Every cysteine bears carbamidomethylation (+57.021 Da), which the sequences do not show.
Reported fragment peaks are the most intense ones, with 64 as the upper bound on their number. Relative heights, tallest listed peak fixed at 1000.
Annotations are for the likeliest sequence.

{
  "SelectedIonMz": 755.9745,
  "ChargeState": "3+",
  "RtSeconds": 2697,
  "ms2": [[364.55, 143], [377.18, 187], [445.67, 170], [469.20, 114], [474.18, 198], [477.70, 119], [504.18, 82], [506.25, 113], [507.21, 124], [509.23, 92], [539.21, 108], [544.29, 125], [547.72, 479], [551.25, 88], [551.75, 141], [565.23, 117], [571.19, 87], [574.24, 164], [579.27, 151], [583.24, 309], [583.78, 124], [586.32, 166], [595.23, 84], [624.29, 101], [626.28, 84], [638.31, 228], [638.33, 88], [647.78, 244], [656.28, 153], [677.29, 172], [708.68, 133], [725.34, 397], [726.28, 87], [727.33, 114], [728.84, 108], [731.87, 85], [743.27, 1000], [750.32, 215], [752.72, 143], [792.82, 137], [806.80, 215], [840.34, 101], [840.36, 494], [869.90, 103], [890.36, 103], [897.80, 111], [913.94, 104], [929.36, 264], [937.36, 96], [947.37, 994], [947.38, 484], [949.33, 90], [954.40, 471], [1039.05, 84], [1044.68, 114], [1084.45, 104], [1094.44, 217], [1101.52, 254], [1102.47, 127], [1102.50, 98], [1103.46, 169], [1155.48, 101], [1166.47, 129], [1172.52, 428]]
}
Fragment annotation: {"y(3)": 377.18, "b(9)++": 445.67, "b(10)++": 474.18, "y(8)++": 477.70, "b(11)++": 547.72, "y(9)++": 551.25, "b(12)-H2O++": 574.24, "b(12)++": 583.24, "y(5)": 638.31, "b(13)-H2O++": 647.78, "y(6)": 725.34, "b(8)": 743.27, "p-NH3+++": 750.32, "y(7)": 840.34, "b(10)-H2O": 929.36, "y(8)-NH3": 937.36, "b(10)": 947.37, "y(8)": 954.40, "y(9)-NH3": 1084.45, "b(11)": 1094.44, "y(10)-NH3": 1155.48, "y(10)": 1172.52}
Ranked matches: {"HGSSSDGDFGFAFNDSNFSDR": "fairly high"}
Mass error: +0.9 ppm; Share of listed intensity explained: 53%; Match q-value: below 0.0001; Measured neutral mass: 2264.902 Da; Order taken from the database: H1-D8, N17-F18, S19-R21

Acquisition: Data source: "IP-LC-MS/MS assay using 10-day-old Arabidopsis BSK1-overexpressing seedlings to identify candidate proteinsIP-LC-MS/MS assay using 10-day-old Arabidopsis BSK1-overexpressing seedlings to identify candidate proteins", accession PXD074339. The sample comes from Arabidopsis thaliana. Conditions of this sample: material: seedlings; time: 10 days; extract: anti-GFP immunoprecipitation. The digestion used trypsin. Fragmentation by CID; spectra measured on timsTOF Pro.